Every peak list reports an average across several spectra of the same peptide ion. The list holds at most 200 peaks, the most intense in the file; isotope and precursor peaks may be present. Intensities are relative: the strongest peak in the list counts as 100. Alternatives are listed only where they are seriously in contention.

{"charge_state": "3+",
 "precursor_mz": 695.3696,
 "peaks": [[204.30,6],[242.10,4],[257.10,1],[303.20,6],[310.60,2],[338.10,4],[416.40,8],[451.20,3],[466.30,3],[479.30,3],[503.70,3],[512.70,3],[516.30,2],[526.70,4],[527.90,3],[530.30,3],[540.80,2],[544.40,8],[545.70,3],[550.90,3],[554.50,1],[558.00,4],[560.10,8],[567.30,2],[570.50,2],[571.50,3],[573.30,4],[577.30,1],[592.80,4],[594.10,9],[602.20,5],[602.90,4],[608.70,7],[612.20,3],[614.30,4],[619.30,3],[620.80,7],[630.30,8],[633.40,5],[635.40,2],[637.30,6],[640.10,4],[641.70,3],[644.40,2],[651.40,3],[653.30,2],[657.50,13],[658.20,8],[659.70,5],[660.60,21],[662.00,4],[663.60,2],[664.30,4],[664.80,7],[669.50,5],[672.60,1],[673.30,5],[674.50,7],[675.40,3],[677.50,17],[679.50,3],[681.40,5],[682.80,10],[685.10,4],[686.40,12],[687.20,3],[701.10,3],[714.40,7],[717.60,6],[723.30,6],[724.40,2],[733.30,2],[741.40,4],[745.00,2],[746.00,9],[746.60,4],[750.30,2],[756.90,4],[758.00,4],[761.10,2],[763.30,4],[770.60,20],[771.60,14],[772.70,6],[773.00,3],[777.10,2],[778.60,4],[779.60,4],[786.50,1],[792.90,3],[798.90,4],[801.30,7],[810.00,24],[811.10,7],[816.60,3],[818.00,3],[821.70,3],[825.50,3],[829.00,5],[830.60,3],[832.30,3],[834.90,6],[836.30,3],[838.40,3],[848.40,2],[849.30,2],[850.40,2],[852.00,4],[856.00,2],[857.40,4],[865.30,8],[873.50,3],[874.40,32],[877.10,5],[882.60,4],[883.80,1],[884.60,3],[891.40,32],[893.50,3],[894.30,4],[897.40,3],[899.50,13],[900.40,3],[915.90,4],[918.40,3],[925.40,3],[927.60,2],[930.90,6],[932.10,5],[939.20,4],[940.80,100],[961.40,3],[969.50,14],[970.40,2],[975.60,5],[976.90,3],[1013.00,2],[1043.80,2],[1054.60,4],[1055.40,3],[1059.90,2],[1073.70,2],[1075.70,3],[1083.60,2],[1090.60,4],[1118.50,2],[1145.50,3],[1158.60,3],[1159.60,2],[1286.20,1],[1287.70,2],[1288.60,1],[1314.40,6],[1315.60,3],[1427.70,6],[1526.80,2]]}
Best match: Q[Gln->pyro-Glu]IIQQEDSM[Oxidation]LEIIQLVGK (near certain, 99%)
Modified residues: cyclisation to pyroglutamate on Q1 and oxidation on M9 | Chemical formula: C91H154N22O31S | Calculated monoisotopic mass: 2083.0871 Da | Explained intensity: 36% | Stretches of unproven order: Q1-I3, M9-L10
Peaks accounted for:
m/z 303.20: y3
m/z 416.40: y4
m/z 466.30: b4
m/z 544.40: y5
m/z 657.50: y6
m/z 681.40: y12++
m/z 746.00: y13++
m/z 770.60: y7
m/z 810.00: y14++
m/z 838.40: b7
m/z 865.30: y15-H2O++ or y15-NH3++
m/z 874.40: y15++
m/z 891.40: b15++
m/z 899.50: y8
m/z 900.40: y8 13C
m/z 925.40: b8
m/z 940.80: b16++
m/z 969.50: b17++
m/z 1427.70: b12

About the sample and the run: Sample from Schizosaccharomyces pombe. Fragmentation: CID. Low-resolution MS/MS; allow 0.5 m/z on fragment masses.